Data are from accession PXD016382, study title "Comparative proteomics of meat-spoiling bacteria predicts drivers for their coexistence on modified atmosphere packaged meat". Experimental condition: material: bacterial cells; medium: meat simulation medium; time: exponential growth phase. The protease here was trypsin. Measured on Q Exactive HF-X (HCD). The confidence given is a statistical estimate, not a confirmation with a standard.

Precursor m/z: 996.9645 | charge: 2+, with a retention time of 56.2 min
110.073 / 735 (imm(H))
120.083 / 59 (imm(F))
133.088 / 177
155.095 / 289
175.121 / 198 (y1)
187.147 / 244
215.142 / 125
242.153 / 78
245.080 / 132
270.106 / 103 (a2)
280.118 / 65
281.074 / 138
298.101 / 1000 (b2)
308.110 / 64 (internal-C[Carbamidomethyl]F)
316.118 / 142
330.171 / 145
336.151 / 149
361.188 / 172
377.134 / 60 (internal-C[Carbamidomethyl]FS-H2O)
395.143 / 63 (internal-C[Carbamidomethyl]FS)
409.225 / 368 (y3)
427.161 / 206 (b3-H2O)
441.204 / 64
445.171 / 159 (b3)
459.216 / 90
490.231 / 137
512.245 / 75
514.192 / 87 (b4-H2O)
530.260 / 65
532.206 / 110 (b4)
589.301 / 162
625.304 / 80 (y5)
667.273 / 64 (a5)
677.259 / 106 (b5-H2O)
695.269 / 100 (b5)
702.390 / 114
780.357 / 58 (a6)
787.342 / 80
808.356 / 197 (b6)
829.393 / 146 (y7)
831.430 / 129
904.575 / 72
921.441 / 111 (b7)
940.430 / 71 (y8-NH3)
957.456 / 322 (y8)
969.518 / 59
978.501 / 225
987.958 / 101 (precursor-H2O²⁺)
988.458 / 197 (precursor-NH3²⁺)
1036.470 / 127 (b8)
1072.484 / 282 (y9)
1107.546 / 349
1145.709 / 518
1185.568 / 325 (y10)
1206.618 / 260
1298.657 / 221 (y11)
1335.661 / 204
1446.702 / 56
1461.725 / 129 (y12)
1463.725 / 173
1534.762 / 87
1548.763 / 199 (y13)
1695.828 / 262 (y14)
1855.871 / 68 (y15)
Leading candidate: HC[Carbamidomethyl]FSYLLDQGFTDSFR [0.99]
Precursor mass error: +15.5 ppm
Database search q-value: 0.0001
Protein: Apurinic/apyrimidinic endonuclease (xth, A0A1D2LXK3)
Organism: Brochothrix thermosphacta
Likely co-fragmented peptide: TLDEAQEVEFEIVEGER/2 at m/z 996.99, with 215.142 b2, 330.171 b3, 361.188 y3, 459.216 b4, 490.231 y4, 589.301 y5, 702.390 y6, 831.430 y7, 978.501 y8, 1107.546 y9, 1206.618 y10, 1335.661 y11, 1463.725 y12, 1534.762 y13